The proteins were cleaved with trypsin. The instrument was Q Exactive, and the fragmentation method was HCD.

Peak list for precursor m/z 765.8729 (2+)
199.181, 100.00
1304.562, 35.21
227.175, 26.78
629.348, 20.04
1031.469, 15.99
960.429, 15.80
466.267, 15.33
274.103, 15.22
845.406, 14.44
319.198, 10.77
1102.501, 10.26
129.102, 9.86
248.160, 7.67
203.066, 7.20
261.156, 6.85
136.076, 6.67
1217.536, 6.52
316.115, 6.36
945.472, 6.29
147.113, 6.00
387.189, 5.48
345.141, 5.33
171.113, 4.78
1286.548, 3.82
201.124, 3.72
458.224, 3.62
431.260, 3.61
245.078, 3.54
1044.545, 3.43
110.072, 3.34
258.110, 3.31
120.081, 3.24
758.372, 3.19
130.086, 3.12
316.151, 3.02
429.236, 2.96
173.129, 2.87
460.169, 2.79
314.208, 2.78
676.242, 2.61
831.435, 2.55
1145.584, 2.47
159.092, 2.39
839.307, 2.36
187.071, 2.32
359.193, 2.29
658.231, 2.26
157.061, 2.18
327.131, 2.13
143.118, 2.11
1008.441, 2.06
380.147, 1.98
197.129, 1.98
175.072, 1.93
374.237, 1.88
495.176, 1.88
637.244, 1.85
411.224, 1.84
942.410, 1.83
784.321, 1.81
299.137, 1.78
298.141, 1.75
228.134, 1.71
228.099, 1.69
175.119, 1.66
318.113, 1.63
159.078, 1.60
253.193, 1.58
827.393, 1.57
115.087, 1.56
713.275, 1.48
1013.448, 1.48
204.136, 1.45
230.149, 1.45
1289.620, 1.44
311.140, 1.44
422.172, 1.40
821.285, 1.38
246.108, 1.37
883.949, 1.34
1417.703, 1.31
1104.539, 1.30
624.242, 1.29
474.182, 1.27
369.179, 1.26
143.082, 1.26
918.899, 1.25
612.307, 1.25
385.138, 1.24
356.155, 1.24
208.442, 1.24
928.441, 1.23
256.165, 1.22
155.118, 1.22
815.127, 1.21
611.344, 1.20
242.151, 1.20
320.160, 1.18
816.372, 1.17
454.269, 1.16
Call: LISDAADSEYFATK
Assignment confidence: 99%
Error: +4.1 ppm
Explained intensity: 73%
Bond coverage: 11 of 13
Precursor neutral mass: 1529.731 Da
Residues the ladder does not order: E9-Y10
Ions assigned: y1 147.113 | y2 248.160 | y3 319.198 | y4 466.267 | y6 758.372 | y7 845.406 | y8 960.429 | y9 1031.469 | y10 1102.501 | y11 1217.536 | y12 1304.562 | b2 227.175 | b3 314.208 | b4 429.236 | y1-H2O 129.102 | y1-NH3 130.086 | y2-H2O 230.149 | y5-NH3 612.307 | y7-H2O 827.393 | y9-H2O 1013.448 | y12-H2O 1286.548 | b4-H2O 411.224 | a2 199.181 | AA-CO internal 115.087 | AA internal 143.082 | DA-CO internal 159.078 | IS-CO internal 173.129 | SD-CO internal 175.072 | DA internal 187.071 | IS internal 201.124 | SD internal 203.066 | DAA internal 258.110 | SDA internal 274.103 | ISD-H2O internal 298.141 | YF internal 311.140 | ISD internal 316.151 | FAT internal 320.160 | SDAA internal 345.141 | SEY internal 380.147 | ISDA internal 387.189 | DSEY internal 495.176 | immonium F 120.081 | immonium Y 136.076